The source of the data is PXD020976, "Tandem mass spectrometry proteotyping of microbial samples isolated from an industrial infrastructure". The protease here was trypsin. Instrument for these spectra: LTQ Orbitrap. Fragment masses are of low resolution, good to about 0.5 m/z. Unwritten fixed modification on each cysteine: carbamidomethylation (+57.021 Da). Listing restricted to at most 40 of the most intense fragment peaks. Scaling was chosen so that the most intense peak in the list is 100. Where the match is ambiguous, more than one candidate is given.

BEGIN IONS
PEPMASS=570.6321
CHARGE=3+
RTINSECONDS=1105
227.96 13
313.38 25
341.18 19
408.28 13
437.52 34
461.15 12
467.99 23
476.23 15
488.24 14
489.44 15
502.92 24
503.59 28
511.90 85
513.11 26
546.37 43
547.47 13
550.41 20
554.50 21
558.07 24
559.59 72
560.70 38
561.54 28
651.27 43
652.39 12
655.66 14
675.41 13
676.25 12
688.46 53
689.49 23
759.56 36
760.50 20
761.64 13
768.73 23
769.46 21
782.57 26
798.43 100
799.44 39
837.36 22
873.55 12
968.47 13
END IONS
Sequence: TSVLHDALNAINNAEK (90%)
PTMs: none | Chemical formula: C72H120N22O26 | Theoretical neutral mass: 1708.8744 Da | Precursor mass error: +0.0 ppm | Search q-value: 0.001 | Source protein: Ribosomal protein S8 (LEL_04539, A0A168HFQ6) | Residues: 4-19 | Residues the ladder does not order: T1-L4, H5-L8, I11-N12, N13-E15
Fragment matches: 511.90 [b10^2], 559.59 [b11-H2O^2], 688.46 [y6], 759.56 [y7], 437.52 [y8^2 or y12^3], 782.57 [b15^2], 502.92 [b10-H2O^2], 689.49 [y6 isotope], 837.36 [b8], 760.50 [y7 isotope], 476.23 [b9^2], 655.66 [y12^2], 461.15 [y4], 873.55 [y8]